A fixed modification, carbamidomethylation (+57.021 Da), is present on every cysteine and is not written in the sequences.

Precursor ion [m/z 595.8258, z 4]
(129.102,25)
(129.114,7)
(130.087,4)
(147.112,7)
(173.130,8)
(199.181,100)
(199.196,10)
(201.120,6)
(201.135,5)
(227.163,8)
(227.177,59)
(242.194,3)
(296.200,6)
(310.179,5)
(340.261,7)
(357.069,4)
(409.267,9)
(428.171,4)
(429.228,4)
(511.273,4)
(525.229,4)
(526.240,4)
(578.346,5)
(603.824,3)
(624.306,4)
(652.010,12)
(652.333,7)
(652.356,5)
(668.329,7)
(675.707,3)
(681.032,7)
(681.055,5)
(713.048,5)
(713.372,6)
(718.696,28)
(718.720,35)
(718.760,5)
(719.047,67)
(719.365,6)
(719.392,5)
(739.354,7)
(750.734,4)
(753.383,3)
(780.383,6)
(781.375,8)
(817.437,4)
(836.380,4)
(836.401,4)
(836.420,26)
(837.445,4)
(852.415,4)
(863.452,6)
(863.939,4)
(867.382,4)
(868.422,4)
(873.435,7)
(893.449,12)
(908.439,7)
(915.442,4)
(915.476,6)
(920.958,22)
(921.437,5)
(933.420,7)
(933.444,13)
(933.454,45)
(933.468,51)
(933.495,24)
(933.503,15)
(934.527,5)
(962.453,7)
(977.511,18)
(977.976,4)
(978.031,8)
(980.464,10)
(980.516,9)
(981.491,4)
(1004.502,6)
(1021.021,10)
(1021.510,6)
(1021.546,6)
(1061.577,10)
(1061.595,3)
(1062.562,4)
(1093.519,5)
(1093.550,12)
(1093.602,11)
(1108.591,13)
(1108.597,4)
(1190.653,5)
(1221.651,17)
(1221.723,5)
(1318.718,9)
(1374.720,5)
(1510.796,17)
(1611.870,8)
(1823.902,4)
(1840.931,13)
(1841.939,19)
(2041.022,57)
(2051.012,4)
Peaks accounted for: 147.11 y1, 310.18 y2, 668.33 y6, 739.35 y7, 836.42 y8, 933.47 y9, 1061.58 y10, 1510.80 y14, 1611.87 y15, 863.45 y16²⁺, 1840.93 y17, 920.96 y17²⁺, 977.51 y18²⁺, 652.01 y18³⁺, 2041.02 y19, 1021.02 y19²⁺, 681.03 y19³⁺, 718.72 y20³⁺, 227.18 b2, 340.26 b3, 603.82 b11²⁺, 129.10 y1-H2O, 130.09 y1-NH3, 915.44 y9-H2O, 1823.90 y17-NH3, 978.03 b19-NH3²⁺, 1108.59 b21-H2O²⁺, 199.18 a2, 1190.65 precursor²⁺, 1841.94 y17 iso1
Putative IDs:
1) LLLSLDNTHAQIKPPAGSDVYK	near certain
Modifications: none | Chemical formula: C107H174N28O33 | Backbone bonds with an ion: 15 of 21 | Protein: Ig-like domain-containing protein (X801_07036, A0A1S8WRM8) | Neutral mass: 2379.274 Da | Residues the ladder does not order: H9-Q11, G17-V20

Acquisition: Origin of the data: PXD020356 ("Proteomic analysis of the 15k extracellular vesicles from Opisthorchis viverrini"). The analysed material came from Opisthorchis viverrini. Experimental condition: material: extracellular vesicles pelleting at 15,000 g (microvesicles); extract: EV cargo (luminal) proteins. The peptides come from proteins digested with trypsin. Spectrometer: TripleTOF 6600.